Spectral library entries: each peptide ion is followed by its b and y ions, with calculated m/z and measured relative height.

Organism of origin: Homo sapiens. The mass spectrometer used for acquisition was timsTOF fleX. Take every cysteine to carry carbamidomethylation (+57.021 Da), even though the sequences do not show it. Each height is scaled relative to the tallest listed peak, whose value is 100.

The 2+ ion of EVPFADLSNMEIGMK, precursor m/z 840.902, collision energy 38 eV
Mz 1208.565; ab 37.5; id y11
Mz 1137.528; ab 96.9; id y10
Mz 1104.503; ab 32.8; id b10
Mz 1022.501; ab 68.8; id y9
Mz 909.417; ab 92.2; id y8
Mz 859.420; ab 37.5; id b8
Mz 822.385; ab 68.8; id y7
Mz 772.388; ab 34.4; id b7
Mz 544.277; ab 100.0; id b5

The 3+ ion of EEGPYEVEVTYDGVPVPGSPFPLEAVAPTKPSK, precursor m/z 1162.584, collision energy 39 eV
Mz 1227.649; ab 90.7; id y24^2+
Mz 1038.080; ab 36.0; id y21^2+
Mz 960.035; ab 100.0; id y19^2+
Mz 911.509; ab 32.0; id y18^2+
Mz 861.975; ab 76.0; id y17^2+

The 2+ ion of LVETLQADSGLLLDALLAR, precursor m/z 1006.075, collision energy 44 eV
Mz 1669.948; ab 12.1; id y16
Mz 1327.758; ab 12.1; id y13
Mz 1141.694; ab 73.6; id y11
Mz 1127.594; ab 36.3; id b11
Mz 1054.662; ab 31.9; id y10
Mz 1014.510; ab 43.9; id b10
Mz 997.640; ab 100.0; id y9
Mz 957.489; ab 53.9; id b9
Mz 884.556; ab 24.2; id y8
Mz 870.457; ab 38.5; id b8

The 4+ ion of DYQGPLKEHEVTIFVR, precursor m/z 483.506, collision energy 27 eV
Mz 1068.511; ab 42.8; id b9
Mz 1000.557; ab 51.0; id y8
Mz 931.452; ab 57.1; id b8
Mz 863.499; ab 24.5; id y7
Mz 734.420; ab 100.0; id y12^2+

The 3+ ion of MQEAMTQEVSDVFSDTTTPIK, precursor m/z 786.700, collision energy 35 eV
Mz 1250.503; ab 18.6; id b11
Mz 1223.615; ab 27.6; id y11
Mz 1135.476; ab 19.3; id b10
Mz 1108.589; ab 33.1; id y10
Mz 1049.996; ab 37.2; id y19^2+
Mz 1048.444; ab 15.9; id b9
Mz 1009.520; ab 100.0; id y9
Mz 949.375; ab 9.0; id b8
Mz 862.452; ab 20.7; id y8
Mz 820.333; ab 15.2; id b7
Mz 692.274; ab 6.9; id b6

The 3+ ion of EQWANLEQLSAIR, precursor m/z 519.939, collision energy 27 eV
Mz 999.453; ab 47.6; id b8
Mz 929.541; ab 44.4; id y8
Mz 871.394; ab 73.0; id b7
Mz 816.457; ab 15.9; id y7
Mz 742.352; ab 100.0; id b6